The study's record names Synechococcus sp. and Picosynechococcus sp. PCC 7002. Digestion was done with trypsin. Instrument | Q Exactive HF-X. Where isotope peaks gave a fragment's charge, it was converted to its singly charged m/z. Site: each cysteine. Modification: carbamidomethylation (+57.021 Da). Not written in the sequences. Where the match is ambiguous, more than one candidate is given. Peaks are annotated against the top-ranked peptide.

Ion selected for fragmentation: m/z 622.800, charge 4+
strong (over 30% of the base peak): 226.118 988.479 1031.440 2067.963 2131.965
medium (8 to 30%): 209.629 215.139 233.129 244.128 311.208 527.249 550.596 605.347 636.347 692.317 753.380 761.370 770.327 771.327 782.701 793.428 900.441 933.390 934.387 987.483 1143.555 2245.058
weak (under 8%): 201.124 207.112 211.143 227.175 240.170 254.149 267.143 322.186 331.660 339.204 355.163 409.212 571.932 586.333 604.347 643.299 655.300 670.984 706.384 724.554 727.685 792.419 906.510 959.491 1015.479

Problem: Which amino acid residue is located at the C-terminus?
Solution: Arginine [R].

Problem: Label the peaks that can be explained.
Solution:
209.629 → y3(2+)
226.118 → b3-H2O
244.128 → b3
267.143 → y4(2+)
331.660 → y5(2+)
339.204 → b4-H2O
527.249 → y8(2+)
571.932 → y13(3+)
643.299 → y15(3+)
692.317 → y16(3+)
782.701 → y19(3+)
2067.963 → y17-CH4SO
2131.965 → y17
2245.058 → y18

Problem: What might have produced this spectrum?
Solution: AATLGFVDLM[+15.9949]REDYVEEDRSR - 99%

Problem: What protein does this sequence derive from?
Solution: Ribulose bisphosphate carboxylase large chain (cbbL, Q44176, Picosynechococcus sp.), residues 335 to 355.

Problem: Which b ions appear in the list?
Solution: b3.

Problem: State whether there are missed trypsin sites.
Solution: 2; cleavage was missed after R11 and R19.